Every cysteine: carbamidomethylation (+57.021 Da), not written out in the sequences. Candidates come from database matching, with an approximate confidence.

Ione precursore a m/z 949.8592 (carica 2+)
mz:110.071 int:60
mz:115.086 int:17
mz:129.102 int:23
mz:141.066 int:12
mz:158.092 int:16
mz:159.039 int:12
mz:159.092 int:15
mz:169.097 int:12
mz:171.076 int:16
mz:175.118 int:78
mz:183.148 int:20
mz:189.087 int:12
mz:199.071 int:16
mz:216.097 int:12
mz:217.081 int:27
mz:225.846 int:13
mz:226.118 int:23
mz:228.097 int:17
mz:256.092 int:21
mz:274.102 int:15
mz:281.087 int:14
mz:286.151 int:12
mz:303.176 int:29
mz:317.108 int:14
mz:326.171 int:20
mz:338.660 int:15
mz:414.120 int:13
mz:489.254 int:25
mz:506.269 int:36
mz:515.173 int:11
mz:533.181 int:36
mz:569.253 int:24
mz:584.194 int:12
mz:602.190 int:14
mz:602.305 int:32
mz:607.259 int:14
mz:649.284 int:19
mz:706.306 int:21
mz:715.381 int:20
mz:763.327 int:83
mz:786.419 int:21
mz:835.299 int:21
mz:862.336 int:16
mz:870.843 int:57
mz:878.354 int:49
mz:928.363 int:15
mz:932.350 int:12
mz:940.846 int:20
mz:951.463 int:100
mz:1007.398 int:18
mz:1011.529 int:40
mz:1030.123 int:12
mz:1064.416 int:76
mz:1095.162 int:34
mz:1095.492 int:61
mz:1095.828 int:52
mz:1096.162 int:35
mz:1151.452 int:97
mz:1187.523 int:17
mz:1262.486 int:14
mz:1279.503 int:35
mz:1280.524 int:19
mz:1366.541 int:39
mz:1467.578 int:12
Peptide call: [Carbamyl]-DGTDTSQSGEDGGCWQR
Probability correct: 0.75
Measured neutral mass: 1897.704 Da
Peak annotations:
* 175.118 = y1+ +R
* 303.176 = y2+ +Q
* 489.254 = y3+ +W
* 649.284 = y4+ +C
* 706.306 = y5+ +G
* 763.327 = y6+ +G
* 878.354 = y7+ +D
* 1007.398 = y8+ +E
* 1064.416 = y9+ +G
* 1151.452 = y10+ +S
* 1279.503 = y11+ +Q
* 1366.541 = y12+ +S
* 1467.578 = y13+ +T
* 870.843 = y16++ +GTD
* 159.039 = b1+ +[Carbamyl]-D
* 317.108 = b3+ +GT
* 533.181 = b5+ +DT
* 835.299 = b8+ +SQS
* 158.092 = y1-NH3+
* 286.151 = y2-NH3+
* 1262.486 = y11-NH3+
* 862.336 = y16-NH3++
* 414.120 = b4-H2O+
* 515.173 = b5-H2O+
* 940.846 = parent-H2O++
* 171.076 = int TS-H2O
* 189.087 = int TS
* 199.071 = int TD-H2O
* 216.097 = int SQ
* 217.081 = int TD
* 256.092 = int GTD-H2O
* 274.102 = int GTD
* 159.092 = imm(W)

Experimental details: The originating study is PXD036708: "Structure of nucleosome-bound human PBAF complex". Material from Homo sapiens was analysed. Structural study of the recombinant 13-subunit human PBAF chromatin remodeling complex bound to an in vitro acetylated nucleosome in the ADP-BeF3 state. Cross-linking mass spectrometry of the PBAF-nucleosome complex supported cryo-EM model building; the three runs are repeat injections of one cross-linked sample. Recorded for this sample: strain: Expi293F; material: purified recombinant PBAF complex bound to acetylated nucleosome; treatment: DSS cross-linking with ADP-BeF3. The peptides come from proteins digested with trypsin. Instrument = Q Exactive; fragmentation = HCD.